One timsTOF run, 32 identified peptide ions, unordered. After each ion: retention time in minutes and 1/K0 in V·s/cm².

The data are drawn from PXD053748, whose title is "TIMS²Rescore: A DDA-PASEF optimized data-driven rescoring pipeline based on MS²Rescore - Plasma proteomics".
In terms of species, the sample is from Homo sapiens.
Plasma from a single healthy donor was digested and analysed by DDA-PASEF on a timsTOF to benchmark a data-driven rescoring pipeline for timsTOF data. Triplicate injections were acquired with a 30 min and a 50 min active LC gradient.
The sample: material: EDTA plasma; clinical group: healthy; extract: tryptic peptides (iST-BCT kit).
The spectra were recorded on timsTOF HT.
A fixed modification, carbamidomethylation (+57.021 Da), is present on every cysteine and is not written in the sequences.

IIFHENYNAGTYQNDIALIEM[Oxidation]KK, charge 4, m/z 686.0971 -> 1/K0 0.935, RT 26.4 min
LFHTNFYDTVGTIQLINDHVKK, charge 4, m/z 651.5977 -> 1/K0 0.871, RT 28.6 min
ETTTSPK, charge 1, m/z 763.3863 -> 1/K0 0.839, RT 9.7 min
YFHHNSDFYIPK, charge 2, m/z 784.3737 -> 1/K0 1.061, RT 19.2 min
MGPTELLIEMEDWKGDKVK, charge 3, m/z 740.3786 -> 1/K0 0.964, RT 31.3 min
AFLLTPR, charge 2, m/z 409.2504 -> 1/K0 0.782, RT 24.5 min
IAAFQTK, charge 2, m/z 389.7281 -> 1/K0 0.719, RT 14.8 min
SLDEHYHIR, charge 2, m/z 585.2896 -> 1/K0 0.886, RT 13.2 min
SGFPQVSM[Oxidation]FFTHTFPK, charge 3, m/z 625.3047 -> 1/K0 0.897, RT 31.3 min
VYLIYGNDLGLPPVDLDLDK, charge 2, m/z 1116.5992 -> 1/K0 1.240, RT 32.8 min
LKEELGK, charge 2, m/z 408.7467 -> 1/K0 0.746, RT 9.8 min
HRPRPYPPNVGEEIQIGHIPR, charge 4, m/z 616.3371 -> 1/K0 0.932, RT 21.4 min
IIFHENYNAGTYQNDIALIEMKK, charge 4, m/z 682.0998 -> 1/K0 0.916, RT 27.2 min
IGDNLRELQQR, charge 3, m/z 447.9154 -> 1/K0 0.732, RT 17.2 min
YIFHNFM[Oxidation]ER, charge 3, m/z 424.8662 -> 1/K0 0.730, RT 20.1 min
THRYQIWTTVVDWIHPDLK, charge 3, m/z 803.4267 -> 1/K0 1.022, RT 31.4 min
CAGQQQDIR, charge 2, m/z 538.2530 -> 1/K0 0.852, RT 8.4 min
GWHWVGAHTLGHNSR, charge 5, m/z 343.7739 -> 1/K0 0.714, RT 17.4 min
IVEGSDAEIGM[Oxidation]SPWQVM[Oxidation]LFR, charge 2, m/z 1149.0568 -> 1/K0 1.222, RT 31.7 min
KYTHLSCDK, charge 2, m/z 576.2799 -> 1/K0 0.869, RT 7.5 min
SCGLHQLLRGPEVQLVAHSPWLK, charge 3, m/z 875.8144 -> 1/K0 1.097, RT 28.7 min
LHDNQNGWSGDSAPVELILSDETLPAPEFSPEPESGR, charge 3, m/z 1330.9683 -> 1/K0 1.141, RT 32.2 min
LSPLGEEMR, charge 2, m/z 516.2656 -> 1/K0 0.840, RT 20.3 min
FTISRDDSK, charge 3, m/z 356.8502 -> 1/K0 0.693, RT 12.6 min
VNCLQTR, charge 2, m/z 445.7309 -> 1/K0 0.776, RT 10.3 min
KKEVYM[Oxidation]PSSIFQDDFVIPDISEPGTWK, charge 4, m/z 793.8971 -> 1/K0 0.911, RT 31.8 min
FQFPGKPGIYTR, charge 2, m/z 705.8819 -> 1/K0 1.005, RT 23.5 min
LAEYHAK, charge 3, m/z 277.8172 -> 1/K0 0.649, RT 8.4 min
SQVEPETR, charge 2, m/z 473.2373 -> 1/K0 0.795, RT 8.8 min
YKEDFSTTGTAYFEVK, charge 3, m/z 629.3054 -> 1/K0 0.904, RT 24.3 min
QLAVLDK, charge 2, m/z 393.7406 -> 1/K0 0.735, RT 18.3 min
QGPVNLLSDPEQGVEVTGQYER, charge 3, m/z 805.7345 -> 1/K0 1.035, RT 28.2 min